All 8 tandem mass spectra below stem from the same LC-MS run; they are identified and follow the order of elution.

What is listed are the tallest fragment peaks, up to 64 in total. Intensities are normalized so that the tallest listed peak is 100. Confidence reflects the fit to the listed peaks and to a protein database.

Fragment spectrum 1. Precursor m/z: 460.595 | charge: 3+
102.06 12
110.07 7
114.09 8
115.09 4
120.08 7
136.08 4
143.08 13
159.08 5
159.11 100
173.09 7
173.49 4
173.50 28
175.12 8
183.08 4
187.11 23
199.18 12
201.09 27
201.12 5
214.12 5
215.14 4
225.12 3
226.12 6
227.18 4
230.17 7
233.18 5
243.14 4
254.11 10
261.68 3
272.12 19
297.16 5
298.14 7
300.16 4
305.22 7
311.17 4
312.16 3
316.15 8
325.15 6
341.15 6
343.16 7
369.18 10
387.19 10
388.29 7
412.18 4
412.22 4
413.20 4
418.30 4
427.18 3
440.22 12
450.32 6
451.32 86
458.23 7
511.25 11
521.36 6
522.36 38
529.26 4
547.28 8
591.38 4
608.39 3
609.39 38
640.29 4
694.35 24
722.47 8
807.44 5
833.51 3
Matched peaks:
102.06,Imm-E
115.09,internal AA-CO
143.08,internal AA
159.08,internal SA
159.11,a2
173.09,internal EA-CO
183.08,internal EA-H2O
187.11,b2
201.09,internal EA
201.12,internal LS
214.12,internal AAA
215.14,internal EL-CO
225.12,internal EL-H2O
243.14,internal EL
254.11,internal EAA-H2O
261.68,y2 2+
272.12,internal EAA
298.14,b3-H2O
300.16,internal VEA
305.22,tag ion
316.15,b3
343.16,internal EAAA
369.18,b4-H2O
387.19,b4
440.22,b5-H2O
451.32,y1
458.23,b5
511.25,b6-H2O
522.36,y2
529.26,b6
591.38,y3-H2O
609.39,y3
640.29,b7-H2O
722.47,y4
833.51,y5-H2O
Top candidate: SVEAAAELSAK[TMTpro]
How sure: confident
Chemical formula: C53[13C]7H103N13[15N]2O21 | Explained intensity: 72% | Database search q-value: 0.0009 | Species: Mus musculus

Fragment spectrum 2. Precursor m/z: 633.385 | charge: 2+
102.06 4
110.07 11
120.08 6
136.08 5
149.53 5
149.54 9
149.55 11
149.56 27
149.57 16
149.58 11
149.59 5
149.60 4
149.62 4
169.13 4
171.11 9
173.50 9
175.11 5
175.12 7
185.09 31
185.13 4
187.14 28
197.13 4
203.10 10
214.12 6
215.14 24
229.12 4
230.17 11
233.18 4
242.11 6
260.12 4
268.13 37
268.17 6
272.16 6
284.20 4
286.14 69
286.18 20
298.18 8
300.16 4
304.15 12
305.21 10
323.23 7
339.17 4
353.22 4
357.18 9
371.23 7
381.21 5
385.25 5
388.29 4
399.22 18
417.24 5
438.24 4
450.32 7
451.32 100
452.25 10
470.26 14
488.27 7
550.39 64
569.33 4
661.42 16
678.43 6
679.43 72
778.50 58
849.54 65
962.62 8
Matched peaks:
102.06,Imm-E
171.11,internal AV
175.11,a2
185.09,b2-H2O
185.13,internal IA
187.14,internal TI-CO
197.13,internal TI-H2O
203.10,b2
215.14,internal TI
229.12,internal VE
268.17,internal TIA-H2O
284.20,internal IAV
286.14,b3-H2O
286.18,internal TIA
300.16,internal AVE
304.15,b3
305.21,tag ion
385.25,internal TIAV
399.22,b4-H2O
417.24,b4
451.32,y1
470.26,b5-H2O
488.27,b5
550.39,y2
569.33,b6-H2O
661.42,y3-H2O
679.43,y3
778.50,y4
849.54,y5
962.62,y6
Top candidate: TTTIAVEVK[TMTpro]
How sure: confident
Chemical formula: C50[13C]7H101N11[15N]2O18 | Explained intensity: 71% | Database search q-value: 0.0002 | Species: Mus musculus

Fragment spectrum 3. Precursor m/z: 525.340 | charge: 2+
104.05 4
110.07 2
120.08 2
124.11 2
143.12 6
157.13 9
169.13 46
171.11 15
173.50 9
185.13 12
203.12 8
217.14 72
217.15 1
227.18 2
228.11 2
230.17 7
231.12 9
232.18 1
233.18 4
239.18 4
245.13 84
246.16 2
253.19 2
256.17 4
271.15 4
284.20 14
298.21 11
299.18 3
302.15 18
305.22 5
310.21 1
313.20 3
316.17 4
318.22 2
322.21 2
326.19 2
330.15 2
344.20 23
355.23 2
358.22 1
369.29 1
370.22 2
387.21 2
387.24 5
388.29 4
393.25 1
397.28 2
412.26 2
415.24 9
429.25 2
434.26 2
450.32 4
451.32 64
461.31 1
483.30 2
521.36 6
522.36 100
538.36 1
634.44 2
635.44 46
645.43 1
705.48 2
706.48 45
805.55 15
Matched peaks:
104.05,Imm-M
143.12,internal VA-CO
157.13,internal AL-CO
171.11,internal VA
185.13,internal AL
203.12,internal MV-CO
217.14,a2
231.12,internal MV
245.13,b2
256.17,internal ALA
284.20,internal VAL
302.15,internal MVA
305.22,tag ion
326.19,b3-H2O
344.20,b3
355.23,internal VALA
387.24,a4
415.24,b4
451.32,y1
522.36,y2
635.44,y3
706.48,y4
805.55,y5
Top candidate: LMVALAK[TMTpro]
How sure: probable
Chemical formula: C42[13C]7H89N9[15N]2O11S | Explained intensity: 79% | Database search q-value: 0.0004 | Species: Mus musculus

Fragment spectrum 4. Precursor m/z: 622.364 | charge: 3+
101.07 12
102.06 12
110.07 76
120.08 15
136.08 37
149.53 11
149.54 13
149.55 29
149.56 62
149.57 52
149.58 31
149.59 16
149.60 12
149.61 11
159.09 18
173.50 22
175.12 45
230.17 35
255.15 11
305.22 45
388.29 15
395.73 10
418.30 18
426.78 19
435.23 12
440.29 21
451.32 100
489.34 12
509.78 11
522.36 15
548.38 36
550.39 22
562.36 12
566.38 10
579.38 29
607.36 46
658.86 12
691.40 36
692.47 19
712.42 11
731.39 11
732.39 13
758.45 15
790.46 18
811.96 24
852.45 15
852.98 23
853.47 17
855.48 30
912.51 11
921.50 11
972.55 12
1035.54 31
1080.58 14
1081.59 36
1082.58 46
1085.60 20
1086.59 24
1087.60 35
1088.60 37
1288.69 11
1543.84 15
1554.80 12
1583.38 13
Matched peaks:
101.07,Imm-Q
110.07,Imm-H
305.22,tag ion
451.32,y1
548.38,a3
562.36,y2-NH3
579.38,y2
691.40,b4
692.47,y3
790.46,b5
921.50,b6
1035.54,b7
1288.69,y8
Top candidate: [TMTpro]-GTLDVMNHIQK[TMTpro] picked at isotope +1
How sure: probable
Chemical formula: C69[13C]14H140N18[15N]4O23S | Explained intensity: 29% | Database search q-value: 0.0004 | Species: Mus musculus

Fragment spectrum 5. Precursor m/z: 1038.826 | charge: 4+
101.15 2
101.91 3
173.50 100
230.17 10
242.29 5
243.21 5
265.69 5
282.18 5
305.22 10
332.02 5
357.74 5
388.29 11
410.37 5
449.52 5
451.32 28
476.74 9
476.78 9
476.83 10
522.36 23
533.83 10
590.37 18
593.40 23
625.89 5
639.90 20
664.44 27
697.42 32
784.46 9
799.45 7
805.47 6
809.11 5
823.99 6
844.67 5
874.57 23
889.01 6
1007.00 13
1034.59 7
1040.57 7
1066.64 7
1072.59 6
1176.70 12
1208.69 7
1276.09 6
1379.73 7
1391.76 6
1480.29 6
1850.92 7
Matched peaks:
282.18,internal PLA
305.22,tag ion
451.32,y1
522.36,y2
533.83,b4 2+
590.37,b5 2+
593.40,y3
639.90,b6 2+
664.44,y4
697.42,b7 2+
799.45,b9 2+
805.47,b14 3+
874.57,y6
1066.64,b4
Top candidate: [TMTpro]-K[TMTpro]AEEIVN[Deamidated]GM[Oxidation]IEAAK[TMTpro]PVYTQDC[Carbamidomethyl]PLAAAK[TMTpro] picked at isotope +1
How sure: probable
Chemical formula: C159[13C]28H308N36[15N]8O55S2 | Explained intensity: 44% | Species: Mus musculus

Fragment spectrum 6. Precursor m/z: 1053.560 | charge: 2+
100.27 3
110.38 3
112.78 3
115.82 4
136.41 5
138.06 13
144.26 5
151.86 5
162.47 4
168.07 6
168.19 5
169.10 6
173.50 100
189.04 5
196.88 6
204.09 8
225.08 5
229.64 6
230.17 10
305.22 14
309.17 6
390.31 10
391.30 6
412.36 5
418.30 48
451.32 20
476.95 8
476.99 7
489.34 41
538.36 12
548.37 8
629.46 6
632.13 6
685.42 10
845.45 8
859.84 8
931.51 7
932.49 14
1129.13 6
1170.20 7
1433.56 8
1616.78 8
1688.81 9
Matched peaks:
305.22,tag ion
390.31,a1
418.30,b1
451.32,y1
489.34,b2
538.36,y2
685.42,y3
845.45,y4
931.51,b6
932.49,y5
1616.78,y11
Top candidate: [TMTpro]-LAPTEDELSC[Carbamidomethyl]FSK[TMTpro] picked at isotope +1
How sure: confident
Chemical formula: C80[13C]14H151N17[15N]4O30S | Explained intensity: 40% | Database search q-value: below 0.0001 | Species: Mus musculus

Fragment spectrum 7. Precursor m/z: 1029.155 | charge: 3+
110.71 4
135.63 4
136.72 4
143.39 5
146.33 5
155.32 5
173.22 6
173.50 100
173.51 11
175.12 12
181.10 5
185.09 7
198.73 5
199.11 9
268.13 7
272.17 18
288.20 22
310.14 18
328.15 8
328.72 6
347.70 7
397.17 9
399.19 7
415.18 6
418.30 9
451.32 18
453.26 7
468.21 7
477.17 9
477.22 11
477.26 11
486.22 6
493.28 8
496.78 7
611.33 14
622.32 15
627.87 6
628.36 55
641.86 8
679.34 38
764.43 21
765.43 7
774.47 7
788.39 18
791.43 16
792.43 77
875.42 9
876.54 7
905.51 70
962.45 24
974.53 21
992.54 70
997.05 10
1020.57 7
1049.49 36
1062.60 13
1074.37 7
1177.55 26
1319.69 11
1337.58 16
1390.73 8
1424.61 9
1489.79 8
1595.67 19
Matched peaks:
175.12,y1
181.10,internal PT-H2O
185.09,internal SP
199.11,internal PT
288.20,y2
310.14,internal PTE-H2O
328.15,internal PTE
399.19,internal PTEA
415.18,internal SPTE
493.28,b2
611.33,y5-NH3
622.32,b3
628.36,y5
679.34,b4
764.43,a5
788.39,y6
792.43,b5
875.42,y7
905.51,b6
962.45,y8
974.53,b7-H2O
992.54,b7
1049.49,y9
1177.55,y11
1319.69,b10
1337.58,y12
1390.73,b11
1424.61,y13
1489.79,b12
1595.67,y15
Top candidate: [TMTpro]-GMEGLISPTEAVGNSC[Carbamidomethyl]GASSSC[Carbamidomethyl]PGWLR picked at isotope +1
How sure: confident
Chemical formula: C122[13C]7H207N35[15N]2O44S3 | Explained intensity: 64% | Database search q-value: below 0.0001 | Species: Mus musculus

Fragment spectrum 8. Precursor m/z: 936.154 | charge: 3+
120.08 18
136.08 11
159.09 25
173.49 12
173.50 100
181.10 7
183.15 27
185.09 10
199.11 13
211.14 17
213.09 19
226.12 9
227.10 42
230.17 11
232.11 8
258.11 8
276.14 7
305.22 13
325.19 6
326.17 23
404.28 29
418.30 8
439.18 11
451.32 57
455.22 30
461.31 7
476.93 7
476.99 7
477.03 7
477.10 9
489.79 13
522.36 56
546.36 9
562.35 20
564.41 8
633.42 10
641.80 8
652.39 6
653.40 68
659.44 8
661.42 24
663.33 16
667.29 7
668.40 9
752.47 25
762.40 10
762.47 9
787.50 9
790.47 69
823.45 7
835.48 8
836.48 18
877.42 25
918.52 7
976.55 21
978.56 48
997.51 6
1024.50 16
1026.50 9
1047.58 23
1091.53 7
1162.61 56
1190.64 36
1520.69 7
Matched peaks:
159.09,Imm-W
183.15,internal PI-CO
185.09,internal DP-CO
199.11,internal PE-CO
211.14,internal PI
213.09,internal DP
227.10,internal PE
305.22,tag ion
326.17,internal DPI
404.28,b1
439.18,internal PDPE
451.32,y1
455.22,internal DPIE
461.31,b2
489.79,y6 2+
522.36,y2
562.35,b3
633.42,a4
653.40,y3
661.42,b4
667.29,internal PIEDPD
752.47,y4
762.47,a5
790.47,b5
976.55,b6
978.56,y6
1047.58,b7
1162.61,b8
1190.64,y8
Top candidate: [TMTpro]-VGTVEWADPIEDPDPEVMAK[TMTpro]
How sure: confident
Chemical formula: C113[13C]14H198N24[15N]4O40S | Explained intensity: 65% | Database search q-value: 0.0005 | Species: Mus musculus

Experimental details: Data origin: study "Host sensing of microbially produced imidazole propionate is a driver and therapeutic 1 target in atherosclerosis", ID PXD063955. Material from Mus musculus was analysed. For digestion, trypsin was used. MS/MS on Orbitrap Fusion, fragmentation by HCD.